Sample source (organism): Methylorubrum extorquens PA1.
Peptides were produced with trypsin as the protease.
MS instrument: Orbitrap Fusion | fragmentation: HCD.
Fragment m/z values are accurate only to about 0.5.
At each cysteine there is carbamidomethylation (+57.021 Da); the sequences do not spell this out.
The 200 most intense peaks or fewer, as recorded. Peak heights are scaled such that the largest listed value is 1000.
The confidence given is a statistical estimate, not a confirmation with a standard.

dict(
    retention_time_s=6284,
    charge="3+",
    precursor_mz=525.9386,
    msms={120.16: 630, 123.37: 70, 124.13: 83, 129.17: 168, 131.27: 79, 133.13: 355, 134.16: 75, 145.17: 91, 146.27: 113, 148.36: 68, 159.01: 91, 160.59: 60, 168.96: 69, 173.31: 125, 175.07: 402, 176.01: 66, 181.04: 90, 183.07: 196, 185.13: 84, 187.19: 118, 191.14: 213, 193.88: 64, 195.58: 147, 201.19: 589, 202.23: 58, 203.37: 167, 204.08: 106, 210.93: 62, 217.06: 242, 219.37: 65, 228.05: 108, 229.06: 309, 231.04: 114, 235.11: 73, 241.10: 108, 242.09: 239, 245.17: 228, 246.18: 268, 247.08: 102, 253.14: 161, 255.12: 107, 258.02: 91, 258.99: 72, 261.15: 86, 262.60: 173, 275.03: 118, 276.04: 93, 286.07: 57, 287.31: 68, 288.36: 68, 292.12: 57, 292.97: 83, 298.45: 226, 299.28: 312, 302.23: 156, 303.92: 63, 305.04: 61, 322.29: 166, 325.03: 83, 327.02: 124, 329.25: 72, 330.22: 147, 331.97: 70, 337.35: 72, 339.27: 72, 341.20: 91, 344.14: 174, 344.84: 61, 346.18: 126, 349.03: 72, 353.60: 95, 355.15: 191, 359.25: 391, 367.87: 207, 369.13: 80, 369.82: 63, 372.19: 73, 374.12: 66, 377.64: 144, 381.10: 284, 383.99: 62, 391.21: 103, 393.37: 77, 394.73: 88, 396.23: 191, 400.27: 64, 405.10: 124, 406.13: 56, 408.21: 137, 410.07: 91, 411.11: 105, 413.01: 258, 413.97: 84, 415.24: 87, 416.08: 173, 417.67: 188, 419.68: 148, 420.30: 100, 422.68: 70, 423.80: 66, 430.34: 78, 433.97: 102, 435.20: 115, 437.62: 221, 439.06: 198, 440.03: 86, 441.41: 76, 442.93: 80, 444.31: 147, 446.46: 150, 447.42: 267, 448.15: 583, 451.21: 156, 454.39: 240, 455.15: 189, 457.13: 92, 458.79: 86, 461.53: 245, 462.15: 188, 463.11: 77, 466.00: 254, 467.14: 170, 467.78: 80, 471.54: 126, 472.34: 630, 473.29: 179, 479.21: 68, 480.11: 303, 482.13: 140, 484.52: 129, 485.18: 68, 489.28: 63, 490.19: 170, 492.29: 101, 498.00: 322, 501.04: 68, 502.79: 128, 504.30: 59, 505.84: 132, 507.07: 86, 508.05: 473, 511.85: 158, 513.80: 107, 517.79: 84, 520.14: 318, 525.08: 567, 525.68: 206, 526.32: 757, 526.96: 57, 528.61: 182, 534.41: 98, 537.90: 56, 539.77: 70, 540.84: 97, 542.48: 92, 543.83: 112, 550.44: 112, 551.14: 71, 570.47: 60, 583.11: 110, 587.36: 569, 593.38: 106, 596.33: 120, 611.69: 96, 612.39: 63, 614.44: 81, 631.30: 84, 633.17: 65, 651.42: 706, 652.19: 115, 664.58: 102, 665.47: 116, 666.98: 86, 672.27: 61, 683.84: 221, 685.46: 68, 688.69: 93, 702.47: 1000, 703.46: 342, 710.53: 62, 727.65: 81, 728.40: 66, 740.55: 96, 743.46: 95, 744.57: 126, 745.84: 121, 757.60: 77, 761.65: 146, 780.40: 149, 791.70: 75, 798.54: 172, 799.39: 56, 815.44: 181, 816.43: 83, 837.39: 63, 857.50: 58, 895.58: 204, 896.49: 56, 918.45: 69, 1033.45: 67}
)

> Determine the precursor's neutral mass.
First m/z − 1.00728, then × 3: 1574.794 Da.

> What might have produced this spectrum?
DLQGEAFLDDLLAR (near certain)

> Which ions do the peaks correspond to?
y6 702.47, y4 472.34, imm(F) 120.16, a2 201.19, y5 587.36, y1 175.07, y3 359.25, y6 13C 703.46, parent-H2O^3+ 520.14, b2 229.06, y2 246.18, b4-H2O 396.23, y7 815.44, y4 13C 473.29, y7^2+ 408.21, b6-H2O 596.33, y3-H2O 341.20, y7 13C 816.43, a3 329.25

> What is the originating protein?
Dihydroorotate dehydrogenase (quinone) (pyrD, B7KZJ5), residues 181 to 194.